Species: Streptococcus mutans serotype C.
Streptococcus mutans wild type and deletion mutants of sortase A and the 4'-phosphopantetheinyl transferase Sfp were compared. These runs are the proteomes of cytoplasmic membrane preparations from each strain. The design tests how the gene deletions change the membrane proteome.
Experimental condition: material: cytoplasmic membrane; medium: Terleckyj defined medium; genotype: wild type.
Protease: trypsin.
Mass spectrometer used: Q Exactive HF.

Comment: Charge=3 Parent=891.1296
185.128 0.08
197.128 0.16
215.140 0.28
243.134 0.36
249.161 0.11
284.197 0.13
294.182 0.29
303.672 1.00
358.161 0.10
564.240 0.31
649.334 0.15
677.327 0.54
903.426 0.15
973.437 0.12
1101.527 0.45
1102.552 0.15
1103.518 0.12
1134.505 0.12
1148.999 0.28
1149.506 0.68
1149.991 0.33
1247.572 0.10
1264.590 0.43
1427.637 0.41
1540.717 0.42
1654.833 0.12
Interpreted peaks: {"y2": 294.182, "y8": 1101.527, "y9": 1264.590, "y10": 1427.637, "y11": 1540.717, "b3": 284.197, "y9-17": 1247.572, "internal IED": 358.161, "internal RYED": 564.240}
Match: LGIYTIEDLLLYYPFRYEDFK (90%)
Calculated monoisotopic mass: 2670.3621 Da
Precursor mass error: +1.8 ppm
Intensity explained: 36%
Bond coverage: 6 of 20
Protein's organism: Streptococcus mutans